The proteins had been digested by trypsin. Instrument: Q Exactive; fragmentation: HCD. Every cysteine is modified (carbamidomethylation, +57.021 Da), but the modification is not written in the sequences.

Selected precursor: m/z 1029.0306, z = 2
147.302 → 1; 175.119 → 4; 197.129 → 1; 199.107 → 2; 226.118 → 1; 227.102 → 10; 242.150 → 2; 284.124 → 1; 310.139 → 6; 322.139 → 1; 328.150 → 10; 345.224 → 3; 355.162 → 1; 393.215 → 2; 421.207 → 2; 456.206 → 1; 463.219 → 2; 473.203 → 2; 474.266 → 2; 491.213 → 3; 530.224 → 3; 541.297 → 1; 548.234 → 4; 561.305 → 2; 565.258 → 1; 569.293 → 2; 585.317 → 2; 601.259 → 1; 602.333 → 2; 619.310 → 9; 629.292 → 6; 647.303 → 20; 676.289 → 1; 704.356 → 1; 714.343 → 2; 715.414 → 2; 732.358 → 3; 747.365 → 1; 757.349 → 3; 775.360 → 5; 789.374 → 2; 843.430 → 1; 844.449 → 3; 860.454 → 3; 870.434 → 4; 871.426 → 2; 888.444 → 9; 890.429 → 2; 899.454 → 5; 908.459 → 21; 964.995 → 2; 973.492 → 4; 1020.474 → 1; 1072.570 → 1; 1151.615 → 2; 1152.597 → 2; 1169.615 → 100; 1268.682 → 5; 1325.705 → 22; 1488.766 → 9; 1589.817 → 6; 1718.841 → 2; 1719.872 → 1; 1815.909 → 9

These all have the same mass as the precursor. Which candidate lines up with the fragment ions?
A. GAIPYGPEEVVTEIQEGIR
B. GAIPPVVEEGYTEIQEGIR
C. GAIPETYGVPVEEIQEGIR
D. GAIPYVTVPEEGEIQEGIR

GAIPETYGVPVEEIQEGIR, choice C. Matched fragment ions of the b and y series: 11 for A, 11 for B, 22 for C and 11 for D.

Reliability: high, 99%
Fragment matches: y1 175.12; internal VP 197.13; internal PE-CO 199.11; internal PE 227.10; b3 242.15; internal PET-H2O 310.14; internal TYG 322.14; internal PET 328.15; y3 345.22; internal TYGV 421.21; y4 474.27; internal PETY 491.21; a6 541.30; internal PETYG 548.23; b6 569.29; y10^2 585.32; internal PETYGV 647.30; a7 704.36; b7-H2O 714.34; y6 715.41; b7 732.36; b8 789.37; y7 844.45; a9 860.45; b9-H2O 870.43; b9 888.44; y16-H2O^2 899.45; y16^2 908.46; y17^2 965.00; y8 973.49; y9 1072.57; y10-H2O 1151.62; y10-NH3 1152.60; y10 1169.62; y11 1268.68; y12 1325.71; y13 1488.77; y14 1589.82; y15 1718.84; y16 1815.91